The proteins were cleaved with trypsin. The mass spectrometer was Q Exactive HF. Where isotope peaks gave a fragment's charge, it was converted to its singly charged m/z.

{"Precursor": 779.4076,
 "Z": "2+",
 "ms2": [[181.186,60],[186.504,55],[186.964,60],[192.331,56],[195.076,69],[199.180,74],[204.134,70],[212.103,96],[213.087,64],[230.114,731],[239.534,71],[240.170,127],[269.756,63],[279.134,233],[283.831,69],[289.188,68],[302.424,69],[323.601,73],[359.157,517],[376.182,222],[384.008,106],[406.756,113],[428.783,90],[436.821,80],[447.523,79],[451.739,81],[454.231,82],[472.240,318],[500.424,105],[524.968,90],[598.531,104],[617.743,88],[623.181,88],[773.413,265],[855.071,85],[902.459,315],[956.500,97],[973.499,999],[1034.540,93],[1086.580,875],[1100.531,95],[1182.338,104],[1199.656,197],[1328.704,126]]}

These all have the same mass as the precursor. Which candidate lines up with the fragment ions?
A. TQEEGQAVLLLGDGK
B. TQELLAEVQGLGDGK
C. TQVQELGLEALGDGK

Option: B; peptide: TQELLAEVQGLGDGK. A count of matched b and y ions gives 6 for A, 11 for B and 4 for C.

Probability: 99%
Assigned peaks: 204.134 -> y2; 212.103 -> b2-H2O; 213.087 -> b2-NH3; 230.114 -> b2; 359.157 -> b3; 376.182 -> y4; 454.231 -> b4-H2O; 472.240 -> b4; 773.413 -> y8; 902.459 -> y9; 973.499 -> y10; 1086.580 -> y11; 1199.656 -> y12; 1328.704 -> y13